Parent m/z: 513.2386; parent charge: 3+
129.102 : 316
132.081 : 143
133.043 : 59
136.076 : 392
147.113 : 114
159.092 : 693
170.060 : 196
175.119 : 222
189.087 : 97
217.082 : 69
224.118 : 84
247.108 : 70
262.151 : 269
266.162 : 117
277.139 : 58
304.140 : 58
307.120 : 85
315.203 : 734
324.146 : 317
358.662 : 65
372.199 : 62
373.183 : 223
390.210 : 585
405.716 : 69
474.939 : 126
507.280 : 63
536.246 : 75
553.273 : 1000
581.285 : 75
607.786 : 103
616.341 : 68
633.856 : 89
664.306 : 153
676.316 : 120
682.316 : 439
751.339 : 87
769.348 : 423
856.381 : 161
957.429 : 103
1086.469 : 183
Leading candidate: WHKETSSEYQSR
Probability: 0.99
Error: -1.1 ppm
Matched intensity: 64%
Bonds covered: 9 of 11
Ion assignments:
Y immonium: 136.08
W immonium: 159.09
y1: 175.12
int. TS: 189.09
int. SE: 217.08
y2: 262.15
int. HK: 266.16
y4²⁺: 277.14
b2: 324.15
y3-H2O: 372.20
y3-NH3: 373.18
y3: 390.21
y4-NH3: 536.25
y4: 553.27
b4: 581.29
y10²⁺: 607.79
y5-H2O: 664.31
y11²⁺: 676.32
y5: 682.32
y8: 957.43
y9: 1086.47

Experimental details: Source species: Homo sapiens. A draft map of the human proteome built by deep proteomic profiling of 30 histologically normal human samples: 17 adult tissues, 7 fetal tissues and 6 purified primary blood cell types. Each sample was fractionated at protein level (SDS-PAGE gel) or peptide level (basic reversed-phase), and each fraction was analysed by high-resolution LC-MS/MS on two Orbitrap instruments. Recorded for this sample: clinical group: histologically normal; time: fetal; material: liver; extract: basic reversed-phase peptide fractionation; method: basic reversed-phase fractionation, LTQ Orbitrap Elite; fraction: 08. Fragmentation by HCD.